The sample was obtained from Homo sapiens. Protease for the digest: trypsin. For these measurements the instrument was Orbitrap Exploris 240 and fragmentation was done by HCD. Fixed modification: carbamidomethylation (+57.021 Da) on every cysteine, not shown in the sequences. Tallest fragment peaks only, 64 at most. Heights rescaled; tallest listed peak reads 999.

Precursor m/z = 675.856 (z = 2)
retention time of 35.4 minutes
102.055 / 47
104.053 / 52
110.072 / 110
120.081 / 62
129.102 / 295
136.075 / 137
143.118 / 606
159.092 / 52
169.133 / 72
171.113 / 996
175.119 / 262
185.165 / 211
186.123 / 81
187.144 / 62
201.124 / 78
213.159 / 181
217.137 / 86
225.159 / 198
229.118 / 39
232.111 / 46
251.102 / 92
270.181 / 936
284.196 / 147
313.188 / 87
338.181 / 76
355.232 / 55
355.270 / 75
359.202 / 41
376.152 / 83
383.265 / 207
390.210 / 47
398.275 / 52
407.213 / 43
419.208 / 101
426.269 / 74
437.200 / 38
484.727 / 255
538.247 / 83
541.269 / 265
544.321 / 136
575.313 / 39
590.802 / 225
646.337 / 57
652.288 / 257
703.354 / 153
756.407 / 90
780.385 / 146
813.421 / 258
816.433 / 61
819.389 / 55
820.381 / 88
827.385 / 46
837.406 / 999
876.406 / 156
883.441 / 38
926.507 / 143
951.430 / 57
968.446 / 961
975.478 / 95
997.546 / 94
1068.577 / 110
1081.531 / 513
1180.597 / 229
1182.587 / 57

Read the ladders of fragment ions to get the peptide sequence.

From precursor m/z 675.856 and charge 2+, the neutral mass comes to 1349.697 Da.

y series, C-terminal residue first, counted from water plus a proton (19.018):
y1 175.119: +156.101 = R
y3 437.200: +262.081 = a gap consistent with D + F, or D + M(+15.99), or M + M
y4 538.247: +101.047 = T
y5 652.288: +114.041 = N
y6 780.385: +128.097 = K
y7 837.406: +57.021 = G
y8 968.446: +131.040 = M
y9 1081.531: +113.085 = L/I
y10 1180.597: +99.066 = V
MH+ minus the last y ion: 170.11 = a gap consistent with A + V, or G + L/I

Here is the b series, read from the N-terminus and starting from a proton (1.007):
b2 171.113: +170.106 = a gap consistent with A + V, or G + L/I
b3 270.181: +99.068 = V
b4 383.265: +113.084 = L/I

The steps fix {170.106}VLMGKNT{262.081}R, where a mass stands for residues that they leave open. L stands for leucine or isoleucine, which have the same mass.

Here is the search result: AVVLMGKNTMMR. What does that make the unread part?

The gap of 170.106 is AV, calculated 170.106.
The gap of 262.081 is MM, calculated 262.081.
The whole peptide comes to 1349.698 Da, against 1349.697 measured.

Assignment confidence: very high
Ions assigned: 104.05 [imm M], 143.12 [a2+], 171.11 [b2+], 175.12 [y1+], 185.17 [internal VL-CO], 186.12 [internal GK], 213.16 [internal VL], 270.18 [b3+], 355.27 [a4+], 383.27 [b4+], 419.21 [y7++], 437.20 [y3+], 484.73 [y8++], 538.25 [y4+], 541.27 [y9++], 590.80 [y10++], 652.29 [y5+], 780.39 [y6+], 819.39 [y7-H2O+], 820.38 [y7-NH3+], 837.41 [y7+], 968.45 [y8+], 1081.53 [y9+], 1180.60 [y10+]